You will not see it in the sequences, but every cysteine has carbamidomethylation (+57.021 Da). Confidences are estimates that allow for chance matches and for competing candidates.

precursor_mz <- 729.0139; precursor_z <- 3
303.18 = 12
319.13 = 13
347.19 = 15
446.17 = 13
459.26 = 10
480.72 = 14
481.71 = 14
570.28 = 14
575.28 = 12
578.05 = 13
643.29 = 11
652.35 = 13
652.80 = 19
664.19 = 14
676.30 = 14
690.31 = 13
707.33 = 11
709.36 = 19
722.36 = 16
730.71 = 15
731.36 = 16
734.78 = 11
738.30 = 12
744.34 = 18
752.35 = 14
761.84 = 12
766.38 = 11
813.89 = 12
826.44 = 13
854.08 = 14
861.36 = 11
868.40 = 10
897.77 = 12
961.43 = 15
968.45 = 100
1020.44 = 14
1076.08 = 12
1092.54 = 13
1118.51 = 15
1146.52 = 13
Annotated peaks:
- y9, 968.45
- y6, 709.36
- b8, 744.34
- b12, 1118.51
- y2, 303.18
- y11-NH3^2, 575.28
- b7, 643.29
- y7, 766.38
Candidate: GTPGGSWTSMGVVSDGSYGVQR
Estimated confidence: very likely, 90%
Monoisotopic mass: 2183.9906 Da
Precursor error: +13.4 ppm
Explained intensity: 32%
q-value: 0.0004
Observed mass: 2184.020 Da
Residues the ladder does not order: G1-W7, S9-V12, S14-D15, S17-V20, Q21-R22

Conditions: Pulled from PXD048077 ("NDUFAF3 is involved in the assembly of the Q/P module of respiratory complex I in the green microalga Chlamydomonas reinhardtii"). The material is from Chlamydomonas reinhardtii. The sample: material: purified mitochondria; extract: immunoprecipitation eluate. Digestion enzyme: trypsin. The instrument was Q Exactive.